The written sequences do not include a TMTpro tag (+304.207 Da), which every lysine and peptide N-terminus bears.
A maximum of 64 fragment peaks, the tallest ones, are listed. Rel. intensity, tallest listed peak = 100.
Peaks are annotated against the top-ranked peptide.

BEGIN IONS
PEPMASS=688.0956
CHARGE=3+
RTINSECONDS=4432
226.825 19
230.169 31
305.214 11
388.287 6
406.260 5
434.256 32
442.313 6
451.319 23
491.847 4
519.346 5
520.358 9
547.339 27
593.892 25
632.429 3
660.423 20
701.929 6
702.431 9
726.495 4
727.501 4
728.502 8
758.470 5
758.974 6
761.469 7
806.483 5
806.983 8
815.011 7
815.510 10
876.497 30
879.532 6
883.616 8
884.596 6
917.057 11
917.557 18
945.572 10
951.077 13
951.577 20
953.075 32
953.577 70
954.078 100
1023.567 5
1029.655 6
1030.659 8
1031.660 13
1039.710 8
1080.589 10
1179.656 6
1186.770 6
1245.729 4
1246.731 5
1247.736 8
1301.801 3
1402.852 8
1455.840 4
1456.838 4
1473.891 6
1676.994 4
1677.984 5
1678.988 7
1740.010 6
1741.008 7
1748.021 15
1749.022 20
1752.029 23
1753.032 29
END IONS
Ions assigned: 451.319 [y1 +K], 883.616 [y2 +K], 442.313 [y2++], 491.847 [y3++ +V], 1039.710 [y4 +G], 520.358 [y4++], 1186.770 [y5 +F], 593.892 [y5++], 1301.801 [y6 +D], 1402.852 [y7 +T], 701.929 [y7++], 758.470 [y8++ +I], 815.011 [y9++ +L], 434.256 [b1 +E], 547.339 [b2 +L], 660.423 [b3 +I], 761.469 [b4 +T], 876.497 [b5 +D], 1023.567 [b6 +F], 1080.589 [b7 +G], 1179.656 [b8 +V], 806.483 [b9++ +K], 406.260 [a1], 519.346 [a2], 632.429 [a3], 305.214 [intact tag], 702.431 [y7++ M+1], 758.974 [y8++ M+1], 806.983 [b9++ M+1], 815.510 [y9++ M+1]
Best match: ELITDFGVKK
Estimated confidence: 0.99
Other contenders: none in contention
Mods: only the fixed ones | Formula: C77[13C]21H163N15[15N]6O25 | Theoretical neutral mass: 2061.2656 Da | Mass error: -0.3 ppm | Explained intensity: 38% | Bonds covered: 9 of 9 | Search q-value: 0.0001 | Measured neutral mass: 2061.265 Da

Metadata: The peptides result from digestion with trypsin. Data acquired on Orbitrap Fusion Lumos.